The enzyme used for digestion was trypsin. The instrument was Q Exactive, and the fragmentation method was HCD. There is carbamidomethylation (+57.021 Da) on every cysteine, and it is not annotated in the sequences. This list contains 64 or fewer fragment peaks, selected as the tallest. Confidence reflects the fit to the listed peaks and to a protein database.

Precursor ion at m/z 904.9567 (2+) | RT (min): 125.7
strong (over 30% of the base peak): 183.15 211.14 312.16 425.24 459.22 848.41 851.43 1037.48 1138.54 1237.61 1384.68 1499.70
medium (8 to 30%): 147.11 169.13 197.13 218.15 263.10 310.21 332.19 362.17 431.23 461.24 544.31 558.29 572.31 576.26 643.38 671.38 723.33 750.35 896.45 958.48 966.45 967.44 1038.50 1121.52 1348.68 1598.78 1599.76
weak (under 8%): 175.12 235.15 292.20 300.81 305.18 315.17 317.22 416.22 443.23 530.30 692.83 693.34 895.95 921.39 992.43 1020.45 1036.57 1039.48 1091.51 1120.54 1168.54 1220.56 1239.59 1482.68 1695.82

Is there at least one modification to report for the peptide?
No, none.

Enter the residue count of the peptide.
The peptide is 16 residues long.

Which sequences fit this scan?
LPVDFVTADKFDENAK
How sure: 0.99

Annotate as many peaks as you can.
- 147.11: y1
- 169.13: PV-28 internal
- 183.15: a2
- 197.13: PV internal
- 211.14: b2
- 218.15: y2
- 263.10: DF internal
- 292.20: b3-18
- 310.21: b3
- 312.16: PVD internal
- 315.17: y3-17
- 332.19: y3
- 362.17: VDF internal
- 416.22: TADK internal
- 425.24: b4
- 443.23: y4-18
- 459.22: PVDF internal
- 461.24: y4
- 544.31: a5
- 558.29: PVDFV internal
- 572.31: b5
- 576.26: y5
- 643.38: a6
- 671.38: b6
- 692.83: y12^2
- 723.33: y6
- 750.35: y13^2
- 848.41: y15^2
- 851.43: y7
- 895.95: prec-18^2
- 896.45: prec-17^2
- 966.45: y8
- 1020.45: y9-17
- 1037.48: y9
- 1138.54: y10
- 1237.61: y11
- 1348.68: b12
- 1384.68: y12
- 1482.68: y13-17
- 1499.70: y13
- 1598.78: y14
- 1695.82: y15

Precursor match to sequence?
Computed m/z 904.9569, giving -0.2 ppm error.

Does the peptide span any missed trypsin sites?
1 left uncut: after K10.

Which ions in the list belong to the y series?
y1, y2, y3, y4, y5, y6, y7, y8, y9, y10, y11, y12, y13, y14 and y15.